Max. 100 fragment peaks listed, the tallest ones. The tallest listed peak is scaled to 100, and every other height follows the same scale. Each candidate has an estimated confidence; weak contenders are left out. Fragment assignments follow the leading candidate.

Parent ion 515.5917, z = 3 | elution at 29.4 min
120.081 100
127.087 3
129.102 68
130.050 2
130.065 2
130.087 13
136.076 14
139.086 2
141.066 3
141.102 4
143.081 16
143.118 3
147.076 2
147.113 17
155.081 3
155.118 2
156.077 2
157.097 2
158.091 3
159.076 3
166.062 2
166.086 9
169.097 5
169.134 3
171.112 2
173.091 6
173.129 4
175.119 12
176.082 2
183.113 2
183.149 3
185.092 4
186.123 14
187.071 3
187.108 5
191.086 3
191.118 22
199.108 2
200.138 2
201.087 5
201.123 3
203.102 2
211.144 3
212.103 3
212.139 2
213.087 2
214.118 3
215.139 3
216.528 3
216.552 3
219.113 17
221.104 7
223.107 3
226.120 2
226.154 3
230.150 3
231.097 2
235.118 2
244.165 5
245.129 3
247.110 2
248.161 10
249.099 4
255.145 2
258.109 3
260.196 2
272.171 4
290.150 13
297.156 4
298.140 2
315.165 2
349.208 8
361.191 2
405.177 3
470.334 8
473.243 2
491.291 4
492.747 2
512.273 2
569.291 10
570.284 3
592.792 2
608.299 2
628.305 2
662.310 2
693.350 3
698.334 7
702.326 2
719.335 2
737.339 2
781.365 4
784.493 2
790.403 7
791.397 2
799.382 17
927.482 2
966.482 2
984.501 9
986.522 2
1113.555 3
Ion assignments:
120.081 imm F
129.102 y1-H2O
191.118 int(AF-CO)
799.382 y7
147.113 y1
219.113 int(AF)
143.081 b2
186.123 int(GK)
136.076 imm Y
130.087 y1-NH3
290.150 b3
569.291 y5
248.161 y2
984.501 y9
349.208 y3
698.334 y6
173.091 int(AE-CO)
201.087 int(AE)
781.365 y7-H2O
297.156 int(EGK-H2O)
185.092 int(TT-H2O)
1113.555 y10
230.150 y2-H2O
258.109 int(AEG)
159.076 int(EG-CO)
187.071 int(EG)
512.273 y4
315.165 int(EGK)
927.482 y8
203.102 int(TT)
361.191 b4
592.792 y11^2
213.087 int(TE-H2O)
966.482 y9-H2O
492.747 y9^2
231.097 int(TE)
628.305 y12^2
Hits:
- AAFAAEGKTEGYTTK (confident, 99%)
PTMs: none
Elemental formula: C68H105N17O24
Cleavages seen: 13 of 14
Stretches of unproven order: none

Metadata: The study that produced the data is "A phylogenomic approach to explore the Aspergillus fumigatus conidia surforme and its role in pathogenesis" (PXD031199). Recorded for this sample: material: conidial surface peptides (trypsin shaving); medium: potato dextrose agar. Protein cleavage by trypsin. Data acquired on Q Exactive HF.